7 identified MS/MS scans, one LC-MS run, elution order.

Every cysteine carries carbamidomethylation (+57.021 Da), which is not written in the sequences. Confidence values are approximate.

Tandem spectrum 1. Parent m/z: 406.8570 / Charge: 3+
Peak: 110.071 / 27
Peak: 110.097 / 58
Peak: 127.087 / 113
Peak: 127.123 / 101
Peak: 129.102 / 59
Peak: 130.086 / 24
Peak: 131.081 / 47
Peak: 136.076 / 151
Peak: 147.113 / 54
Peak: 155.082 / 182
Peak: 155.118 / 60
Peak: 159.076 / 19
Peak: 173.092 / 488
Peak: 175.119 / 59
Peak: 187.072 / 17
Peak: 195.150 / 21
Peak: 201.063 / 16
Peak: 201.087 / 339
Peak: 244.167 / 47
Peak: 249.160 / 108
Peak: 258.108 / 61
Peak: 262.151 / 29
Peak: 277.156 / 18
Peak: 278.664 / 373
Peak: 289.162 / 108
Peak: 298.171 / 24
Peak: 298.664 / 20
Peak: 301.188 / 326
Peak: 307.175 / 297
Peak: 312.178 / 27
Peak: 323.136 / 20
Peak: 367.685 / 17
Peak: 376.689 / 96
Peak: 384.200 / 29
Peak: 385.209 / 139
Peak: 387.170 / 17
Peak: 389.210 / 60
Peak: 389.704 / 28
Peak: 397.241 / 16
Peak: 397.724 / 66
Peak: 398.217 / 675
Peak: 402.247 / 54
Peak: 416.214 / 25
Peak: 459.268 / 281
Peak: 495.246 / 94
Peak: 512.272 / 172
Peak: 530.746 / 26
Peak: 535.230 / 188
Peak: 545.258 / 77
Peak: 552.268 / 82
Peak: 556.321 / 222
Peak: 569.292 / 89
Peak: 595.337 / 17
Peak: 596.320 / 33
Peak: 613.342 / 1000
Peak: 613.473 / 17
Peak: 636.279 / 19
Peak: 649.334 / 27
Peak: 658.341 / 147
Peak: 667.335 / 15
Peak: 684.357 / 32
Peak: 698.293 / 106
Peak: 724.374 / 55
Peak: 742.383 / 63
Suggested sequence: SASSLHVCDSR
Confidence in the match: very likely
Monoisotopic mass: 1217.5459 Da | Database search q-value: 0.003 | Protein's organism: Mus musculus
Peak labels: [(110.071, "imm. H"), (131.081, "a2"), (159.076, "b2"), (175.119, "y1"), (262.151, "y2"), (387.170, "y6²⁺"), (530.746, "y9²⁺"), (636.279, "y5")]
Apparently also in the isolation window: AEGPGLNR, 2+, precursor 407.22. Ions: b2 201.087, b3 258.108, y2 289.162, y3 402.247, y4 459.268, y5 556.321, y6 613.342, y7 742.383

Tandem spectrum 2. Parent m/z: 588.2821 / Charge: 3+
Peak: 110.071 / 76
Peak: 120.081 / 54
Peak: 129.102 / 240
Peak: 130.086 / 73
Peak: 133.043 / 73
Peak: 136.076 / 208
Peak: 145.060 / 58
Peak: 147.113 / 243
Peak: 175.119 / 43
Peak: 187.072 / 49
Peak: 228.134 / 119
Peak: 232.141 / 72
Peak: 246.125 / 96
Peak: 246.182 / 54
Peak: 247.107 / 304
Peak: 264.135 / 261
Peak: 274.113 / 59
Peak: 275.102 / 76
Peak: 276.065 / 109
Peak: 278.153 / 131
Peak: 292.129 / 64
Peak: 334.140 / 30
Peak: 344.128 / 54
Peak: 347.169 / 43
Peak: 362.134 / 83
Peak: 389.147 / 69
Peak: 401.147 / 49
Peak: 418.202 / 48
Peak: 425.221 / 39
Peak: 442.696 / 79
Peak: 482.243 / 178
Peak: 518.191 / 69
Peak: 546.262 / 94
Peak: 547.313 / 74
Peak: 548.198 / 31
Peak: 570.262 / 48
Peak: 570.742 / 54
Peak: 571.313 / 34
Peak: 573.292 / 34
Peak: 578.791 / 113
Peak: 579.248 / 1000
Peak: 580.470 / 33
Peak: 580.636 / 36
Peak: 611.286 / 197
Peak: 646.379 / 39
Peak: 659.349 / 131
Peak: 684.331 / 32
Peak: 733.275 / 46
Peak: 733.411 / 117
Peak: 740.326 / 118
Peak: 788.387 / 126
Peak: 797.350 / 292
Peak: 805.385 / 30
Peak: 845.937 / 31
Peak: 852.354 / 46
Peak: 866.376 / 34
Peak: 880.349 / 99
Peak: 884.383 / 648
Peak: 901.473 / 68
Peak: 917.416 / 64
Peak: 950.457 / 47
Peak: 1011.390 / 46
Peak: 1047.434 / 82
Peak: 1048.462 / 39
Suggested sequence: VQVQDNEGCSVEATVK
Confidence in the match: very likely
Monoisotopic mass: 1761.8203 Da | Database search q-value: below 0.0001 | Protein's organism: Mus musculus
Peak labels: [(129.102, "y1-H2O"), (130.086, "y1-NH3"), (133.043, "imm. C(cam)"), (147.113, "y1"), (228.134, "b2"), (246.182, "y2"), (547.313, "y5"), (646.379, "y6"), (684.331, "b6"), (733.411, "y7"), (950.457, "y9")]
Apparently also in the isolation window: QYSGEEGFMK, 2+, precursor 588.26. Ions: y2 278.153, b2 292.129, y3 425.221, y4 482.243, y5 611.286, y6 740.326, y7 797.350, y8 884.383

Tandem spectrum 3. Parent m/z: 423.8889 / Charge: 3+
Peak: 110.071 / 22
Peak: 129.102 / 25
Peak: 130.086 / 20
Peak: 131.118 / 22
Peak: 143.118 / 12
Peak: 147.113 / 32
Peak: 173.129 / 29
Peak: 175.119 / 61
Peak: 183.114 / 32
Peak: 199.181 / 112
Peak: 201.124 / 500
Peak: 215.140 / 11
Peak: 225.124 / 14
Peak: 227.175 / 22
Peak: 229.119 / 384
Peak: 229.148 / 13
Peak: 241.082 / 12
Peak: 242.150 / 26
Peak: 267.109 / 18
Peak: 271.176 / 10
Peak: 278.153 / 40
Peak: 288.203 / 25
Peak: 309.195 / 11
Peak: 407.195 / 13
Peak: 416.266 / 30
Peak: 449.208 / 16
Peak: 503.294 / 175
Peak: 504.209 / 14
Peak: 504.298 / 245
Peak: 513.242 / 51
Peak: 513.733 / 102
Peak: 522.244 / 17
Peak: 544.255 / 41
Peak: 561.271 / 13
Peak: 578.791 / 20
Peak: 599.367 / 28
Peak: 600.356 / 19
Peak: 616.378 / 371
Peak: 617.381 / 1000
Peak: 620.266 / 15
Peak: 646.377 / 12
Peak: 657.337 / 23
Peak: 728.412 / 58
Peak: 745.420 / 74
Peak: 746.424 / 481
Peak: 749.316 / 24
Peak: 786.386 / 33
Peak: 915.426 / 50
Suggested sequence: LLQEEIHEMK
Confidence in the match: very likely
Monoisotopic mass: 1268.6435 Da | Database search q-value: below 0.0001 | Protein's organism: Mus musculus
Peak labels: [(110.071, "imm. H"), (129.102, "y1-H2O"), (130.086, "y1-NH3"), (147.113, "y1"), (199.181, "a2"), (227.175, "b2"), (278.153, "y2"), (407.195, "y3"), (449.208, "y7-H2O²⁺"), (513.242, "y8-H2O²⁺"), (513.733, "y8-NH3²⁺"), (522.244, "y8²⁺"), (544.255, "y4"), (578.791, "y9²⁺"), (657.337, "y5"), (786.386, "y6"), (915.426, "y7")]

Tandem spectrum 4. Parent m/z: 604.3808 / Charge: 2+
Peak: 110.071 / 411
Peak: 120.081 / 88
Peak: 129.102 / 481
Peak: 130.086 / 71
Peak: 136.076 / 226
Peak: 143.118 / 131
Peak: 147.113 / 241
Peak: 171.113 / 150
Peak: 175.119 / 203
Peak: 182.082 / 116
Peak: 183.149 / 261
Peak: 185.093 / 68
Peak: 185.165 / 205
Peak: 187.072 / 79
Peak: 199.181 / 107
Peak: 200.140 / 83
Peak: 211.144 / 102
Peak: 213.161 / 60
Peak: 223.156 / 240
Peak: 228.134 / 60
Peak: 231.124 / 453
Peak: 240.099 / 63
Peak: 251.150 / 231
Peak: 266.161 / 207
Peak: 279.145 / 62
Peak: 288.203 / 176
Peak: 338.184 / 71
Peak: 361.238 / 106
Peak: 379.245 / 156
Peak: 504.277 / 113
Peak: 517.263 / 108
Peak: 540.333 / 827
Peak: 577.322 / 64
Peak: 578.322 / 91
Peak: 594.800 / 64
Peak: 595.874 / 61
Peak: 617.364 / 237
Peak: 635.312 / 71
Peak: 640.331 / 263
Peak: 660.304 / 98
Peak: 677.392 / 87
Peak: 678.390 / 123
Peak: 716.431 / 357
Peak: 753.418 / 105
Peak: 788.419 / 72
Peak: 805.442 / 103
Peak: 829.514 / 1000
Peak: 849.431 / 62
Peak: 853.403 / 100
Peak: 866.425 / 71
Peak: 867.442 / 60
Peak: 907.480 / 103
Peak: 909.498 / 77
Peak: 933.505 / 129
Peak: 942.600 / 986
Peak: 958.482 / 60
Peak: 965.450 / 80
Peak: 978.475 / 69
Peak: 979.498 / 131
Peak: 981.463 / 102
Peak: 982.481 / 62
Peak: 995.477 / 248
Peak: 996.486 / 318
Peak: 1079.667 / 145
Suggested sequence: KHILVLSELR
Confidence in the match: near certain
Monoisotopic mass: 1206.7448 Da | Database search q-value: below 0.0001
Peak labels: [(110.071, "imm. H"), (175.119, "y1"), (185.165, "int(LV-CO)"), (213.161, "int(LV)"), (223.156, "int(HI-CO)"), (251.150, "int(HI)"), (266.161, "b2"), (288.203, "y2"), (361.238, "b3-H2O"), (379.245, "b3"), (504.277, "y4"), (540.333, "y9²⁺"), (617.364, "y5"), (716.431, "y6"), (829.514, "y7"), (942.600, "y8"), (1079.667, "y9")]

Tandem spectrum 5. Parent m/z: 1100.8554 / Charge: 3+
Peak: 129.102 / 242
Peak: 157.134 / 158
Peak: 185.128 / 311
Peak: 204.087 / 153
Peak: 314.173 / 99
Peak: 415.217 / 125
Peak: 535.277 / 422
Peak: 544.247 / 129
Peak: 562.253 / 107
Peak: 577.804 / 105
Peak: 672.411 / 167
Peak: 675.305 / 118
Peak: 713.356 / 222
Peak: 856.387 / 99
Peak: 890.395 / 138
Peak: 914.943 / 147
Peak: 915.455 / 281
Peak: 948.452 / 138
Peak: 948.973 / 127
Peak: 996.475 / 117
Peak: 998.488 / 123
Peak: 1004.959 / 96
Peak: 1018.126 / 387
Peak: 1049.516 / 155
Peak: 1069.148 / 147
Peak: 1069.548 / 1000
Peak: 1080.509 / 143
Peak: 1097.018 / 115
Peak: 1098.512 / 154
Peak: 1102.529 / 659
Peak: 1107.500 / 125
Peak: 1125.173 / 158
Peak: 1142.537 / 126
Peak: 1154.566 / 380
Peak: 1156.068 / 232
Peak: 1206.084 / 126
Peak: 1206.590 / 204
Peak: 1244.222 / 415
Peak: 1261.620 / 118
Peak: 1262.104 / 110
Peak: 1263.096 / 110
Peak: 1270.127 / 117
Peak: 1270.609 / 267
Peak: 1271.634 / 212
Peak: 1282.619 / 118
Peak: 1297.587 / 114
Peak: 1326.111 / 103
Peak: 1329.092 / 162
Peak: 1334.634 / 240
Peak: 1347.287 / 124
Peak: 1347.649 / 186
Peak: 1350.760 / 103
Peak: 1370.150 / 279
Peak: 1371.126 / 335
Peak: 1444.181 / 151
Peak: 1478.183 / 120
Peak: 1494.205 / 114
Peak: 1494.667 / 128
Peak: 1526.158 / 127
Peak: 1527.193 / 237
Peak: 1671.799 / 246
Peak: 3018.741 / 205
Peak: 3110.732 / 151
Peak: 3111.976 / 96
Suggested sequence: ALETM[Oxidation]AEQTTDVVHSPSTDTTPGPDTEAALAK
Confidence in the match: very likely
Monoisotopic mass: 3299.5351 Da | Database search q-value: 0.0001 | Protein's organism: Mus musculus
Peak labels: [(129.102, "y1-H2O"), (157.134, "a2"), (185.128, "b2"), (314.173, "b3"), (415.217, "b4"), (535.277, "y11²⁺"), (544.247, "b5-H2O"), (562.253, "b5"), (890.395, "b8"), (948.452, "y19²⁺"), (1069.548, "y11"), (1107.500, "b21-H2O²⁺"), (1206.084, "y24²⁺"), (1206.590, "y24²⁺ iso1"), (1261.620, "y25-NH3²⁺"), (1270.127, "y25²⁺"), (1271.634, "y13"), (1326.111, "y26-NH3²⁺"), (1334.634, "y26²⁺"), (1370.150, "y27²⁺"), (1494.205, "y29²⁺"), (1671.799, "y17")]

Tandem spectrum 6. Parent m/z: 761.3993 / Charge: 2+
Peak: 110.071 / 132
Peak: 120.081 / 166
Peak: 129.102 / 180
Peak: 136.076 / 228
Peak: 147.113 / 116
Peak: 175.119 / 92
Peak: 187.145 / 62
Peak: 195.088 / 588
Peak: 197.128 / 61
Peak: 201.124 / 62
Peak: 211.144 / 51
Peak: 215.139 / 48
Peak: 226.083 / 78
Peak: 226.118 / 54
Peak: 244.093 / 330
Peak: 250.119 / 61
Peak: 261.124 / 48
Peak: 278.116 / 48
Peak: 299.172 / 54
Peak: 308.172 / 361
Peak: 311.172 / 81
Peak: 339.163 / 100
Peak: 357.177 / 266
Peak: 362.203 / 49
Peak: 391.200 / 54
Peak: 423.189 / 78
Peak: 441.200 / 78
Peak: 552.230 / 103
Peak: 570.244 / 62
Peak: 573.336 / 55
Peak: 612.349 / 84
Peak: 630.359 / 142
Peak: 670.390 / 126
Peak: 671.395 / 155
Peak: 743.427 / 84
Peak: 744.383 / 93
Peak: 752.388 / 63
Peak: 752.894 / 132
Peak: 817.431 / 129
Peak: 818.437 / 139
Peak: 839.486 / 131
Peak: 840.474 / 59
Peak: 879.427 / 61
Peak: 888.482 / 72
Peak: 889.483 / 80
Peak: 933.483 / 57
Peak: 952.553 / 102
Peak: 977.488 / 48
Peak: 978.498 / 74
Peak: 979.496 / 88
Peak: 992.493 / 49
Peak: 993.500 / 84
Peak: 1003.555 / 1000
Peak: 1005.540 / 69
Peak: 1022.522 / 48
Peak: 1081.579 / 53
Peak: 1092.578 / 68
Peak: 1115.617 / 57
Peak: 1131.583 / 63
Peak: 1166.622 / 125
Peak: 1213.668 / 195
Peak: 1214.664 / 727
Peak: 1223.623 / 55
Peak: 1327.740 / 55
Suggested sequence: [Gln->pyro-Glu]-QLDTEINLHLNTK
Confidence in the match: very likely
Monoisotopic mass: 1520.7835 Da | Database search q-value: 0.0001 | Protein's organism: Mus musculus
Peak labels: [(110.071, "imm. H"), (129.102, "y1-H2O"), (147.113, "y1"), (197.128, "a2"), (362.203, "y3"), (423.189, "b4-H2O"), (441.200, "b4"), (552.230, "b5-H2O"), (570.244, "b5"), (612.349, "y5"), (752.388, "parent-H2O²⁺"), (752.894, "parent-NH3²⁺"), (839.486, "y7"), (952.553, "y8")]

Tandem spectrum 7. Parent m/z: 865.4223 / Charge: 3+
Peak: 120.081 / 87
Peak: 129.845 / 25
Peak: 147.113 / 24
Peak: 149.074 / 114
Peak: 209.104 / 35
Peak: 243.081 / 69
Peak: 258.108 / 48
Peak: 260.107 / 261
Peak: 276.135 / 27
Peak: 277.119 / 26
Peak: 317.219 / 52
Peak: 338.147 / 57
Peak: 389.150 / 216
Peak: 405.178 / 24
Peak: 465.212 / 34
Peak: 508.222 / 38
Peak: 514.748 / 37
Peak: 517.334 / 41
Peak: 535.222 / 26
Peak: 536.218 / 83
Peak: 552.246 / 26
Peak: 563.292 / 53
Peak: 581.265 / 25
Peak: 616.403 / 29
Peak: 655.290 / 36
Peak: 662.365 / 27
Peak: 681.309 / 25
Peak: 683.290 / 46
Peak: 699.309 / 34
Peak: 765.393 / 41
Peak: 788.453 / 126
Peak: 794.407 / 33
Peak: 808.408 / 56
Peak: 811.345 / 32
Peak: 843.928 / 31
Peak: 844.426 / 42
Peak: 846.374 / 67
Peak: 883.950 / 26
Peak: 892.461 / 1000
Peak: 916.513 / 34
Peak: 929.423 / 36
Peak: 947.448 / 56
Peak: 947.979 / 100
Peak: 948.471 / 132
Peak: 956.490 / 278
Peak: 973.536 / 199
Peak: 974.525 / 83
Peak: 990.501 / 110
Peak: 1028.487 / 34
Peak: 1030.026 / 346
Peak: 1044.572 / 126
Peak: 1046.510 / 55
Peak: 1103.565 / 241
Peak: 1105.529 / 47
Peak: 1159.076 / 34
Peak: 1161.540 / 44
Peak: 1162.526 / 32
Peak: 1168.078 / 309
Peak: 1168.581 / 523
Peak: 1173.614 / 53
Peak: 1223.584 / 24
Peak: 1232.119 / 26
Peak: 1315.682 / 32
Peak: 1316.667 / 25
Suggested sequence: MQEFFQPASGRPLDAQEVPFGSR
Confidence in the match: near certain
Monoisotopic mass: 2593.2384 Da | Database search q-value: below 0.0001 | Protein's organism: Mus musculus
Peak labels: [(120.081, "imm. F"), (243.081, "b2-NH3"), (258.108, "int(QE)"), (260.107, "b2"), (276.135, "int(FQ)"), (277.119, "int(EF)"), (389.150, "b3"), (405.178, "int(QEF)"), (508.222, "a4"), (536.218, "b4"), (552.246, "int(QEFF)"), (563.292, "y5"), (655.290, "a5"), (662.365, "y6"), (683.290, "b5"), (808.408, "y15²⁺"), (811.345, "b6"), (843.928, "y16²⁺"), (844.426, "y16²⁺ iso1"), (883.950, "y17-NH3²⁺"), (892.461, "y17²⁺"), (947.979, "y18-NH3²⁺"), (956.490, "y18²⁺"), (990.501, "y9"), (1030.026, "y19²⁺"), (1103.565, "y20²⁺"), (1105.529, "y10"), (1159.076, "y21-H2O²⁺"), (1168.078, "y21²⁺"), (1168.581, "y21²⁺ iso1"), (1223.584, "y22-NH3²⁺"), (1232.119, "y22²⁺"), (1315.682, "y12")]
Apparently also in the isolation window: AHEPTYFTVDCTEAGQGDVSIGIK, 3+, precursor 865.74. Ions: y1 147.113, b2 209.104, y3 317.219, b3 338.147, y5 517.334, y6 616.403, b6 699.309, y8 788.453, b7 846.374, y9 916.513, y10 973.536, y11 1044.572, y12 1173.614

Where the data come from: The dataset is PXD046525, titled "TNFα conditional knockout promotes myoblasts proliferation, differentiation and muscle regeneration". Sample organism: Mus musculus. Nuclear/cytoplasmic protein kit extraction, sonication, acetone precipitation, trypsin digestion, DTT/IAA; nanoLC (EASY-nLC 1200, 25 cm C18, 90 min gradient) on Orbitrap Exploris 480 with FAIMS (-45/-65 V), DDA top-25 HCD. The digest was prepared with trypsin. Instrument = Orbitrap Exploris 480; fragmentation = HCD.